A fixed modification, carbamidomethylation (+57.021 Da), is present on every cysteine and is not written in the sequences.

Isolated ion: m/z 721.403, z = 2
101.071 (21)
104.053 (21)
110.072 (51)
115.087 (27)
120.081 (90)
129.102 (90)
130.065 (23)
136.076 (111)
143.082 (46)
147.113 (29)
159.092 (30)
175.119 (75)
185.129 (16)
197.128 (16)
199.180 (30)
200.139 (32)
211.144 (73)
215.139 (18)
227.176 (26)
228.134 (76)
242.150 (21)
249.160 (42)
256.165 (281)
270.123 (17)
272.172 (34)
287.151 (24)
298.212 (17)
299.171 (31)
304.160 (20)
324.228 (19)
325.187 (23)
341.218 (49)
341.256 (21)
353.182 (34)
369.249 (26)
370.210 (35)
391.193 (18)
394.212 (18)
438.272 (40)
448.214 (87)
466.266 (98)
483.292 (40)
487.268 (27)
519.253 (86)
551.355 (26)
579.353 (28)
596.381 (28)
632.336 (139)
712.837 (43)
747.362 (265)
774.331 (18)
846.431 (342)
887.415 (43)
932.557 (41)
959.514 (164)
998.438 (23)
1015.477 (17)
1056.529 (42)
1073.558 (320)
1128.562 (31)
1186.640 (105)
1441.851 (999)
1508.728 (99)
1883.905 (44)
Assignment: AALLNLVDLAGSER
P(correct): 0.99
PTMs: none
Formula: C62H108N18O21
Monoisotopic mass: 1440.7936 Da
Matched intensity: 52%
Cleavages seen: 12 of 13
Taxon: Nematostella vectensis
Observed mass: 1440.791 Da
Residues whose order the peaks leave open: none
Assignments: 846.431 (y8), 1073.558 (y10), 256.165 (b3), 747.362 (y7), 959.514 (y9), 632.336 (y6), 1186.640 (y11), 466.266 (b5-NH3), 448.214 (y4), 519.253 (y5), 228.134 (internal LN), 175.119 (y1), 341.218 (internal LLN), 143.082 (b2), 1056.529 (y10-NH3), 483.292 (b5), 200.139 (internal LN-CO), 199.180 (internal LL-CO), 579.353 (b6-NH3), 596.381 (b6), 115.087 (a2), 227.176 (internal LL), 369.249 (b4), 242.150 (internal LAG), 341.256 (a4), 304.160 (y2), 391.193 (y3), 298.212 (internal ALL), 185.129 (internal AL)

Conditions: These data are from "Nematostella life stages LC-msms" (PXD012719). In terms of species, the sample is from Nematostella vectensis. Protease for the digest: trypsin. Data were collected on Q Exactive. Multiply charged fragments may be listed at their singly charged m/z, since the data were charge-deconvoluted.